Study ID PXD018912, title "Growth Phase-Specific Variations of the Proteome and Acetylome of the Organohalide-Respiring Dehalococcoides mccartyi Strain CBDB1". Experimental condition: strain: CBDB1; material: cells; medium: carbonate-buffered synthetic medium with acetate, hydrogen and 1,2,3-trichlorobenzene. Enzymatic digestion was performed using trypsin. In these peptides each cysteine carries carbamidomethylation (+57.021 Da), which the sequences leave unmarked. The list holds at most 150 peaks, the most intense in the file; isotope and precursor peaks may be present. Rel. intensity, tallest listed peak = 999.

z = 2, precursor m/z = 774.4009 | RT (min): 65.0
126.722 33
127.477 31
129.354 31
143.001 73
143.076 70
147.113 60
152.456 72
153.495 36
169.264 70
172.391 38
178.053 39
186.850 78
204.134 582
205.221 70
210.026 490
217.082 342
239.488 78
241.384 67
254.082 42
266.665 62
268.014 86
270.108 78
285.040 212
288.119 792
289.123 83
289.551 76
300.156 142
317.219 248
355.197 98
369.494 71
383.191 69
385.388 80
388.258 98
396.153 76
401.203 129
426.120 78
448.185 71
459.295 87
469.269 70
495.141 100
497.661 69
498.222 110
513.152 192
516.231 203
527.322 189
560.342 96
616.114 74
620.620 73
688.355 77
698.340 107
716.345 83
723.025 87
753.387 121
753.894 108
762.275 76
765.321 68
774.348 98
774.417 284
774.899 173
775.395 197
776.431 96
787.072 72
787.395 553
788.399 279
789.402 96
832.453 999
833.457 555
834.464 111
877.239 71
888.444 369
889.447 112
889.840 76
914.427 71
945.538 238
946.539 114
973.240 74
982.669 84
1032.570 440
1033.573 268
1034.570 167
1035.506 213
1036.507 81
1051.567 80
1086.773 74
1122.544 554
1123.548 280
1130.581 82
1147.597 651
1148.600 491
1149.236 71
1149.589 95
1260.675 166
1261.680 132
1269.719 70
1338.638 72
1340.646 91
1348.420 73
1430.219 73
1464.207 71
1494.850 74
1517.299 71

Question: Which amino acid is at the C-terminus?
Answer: It is lysine (K).

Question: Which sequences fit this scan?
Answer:
#1 TDALDSLGNTTAAIGK	confident, 99%

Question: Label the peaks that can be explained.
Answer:
* 832.453 = y9
* 288.119 = b3
* 1147.597 = y12
* 204.134 = y2
* 833.457 = y9+i
* 1148.600 = y12+i
* 1032.570 = y11
* 217.082 = b2
* 1033.573 = y11+i
* 317.219 = y3
* 945.538 = y10
* 516.231 = b5
* 1034.570 = y11+2i
* 1260.675 = y13
* 300.156 = internal DAL
* 1261.680 = y13+i
* 401.203 = b4
* 946.539 = y10+i
* 834.464 = y9+2i
* 498.222 = b5-18
* 698.340 = b7-18
* 388.258 = y4
* 560.342 = y6
* 459.295 = y5
* 289.123 = b3+i
* 716.345 = b7
* 1130.581 = y12-17
* 270.108 = b3-18
* 688.355 = a7
* 383.191 = b4-18
* 147.113 = y1

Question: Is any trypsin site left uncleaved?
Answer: No site was missed.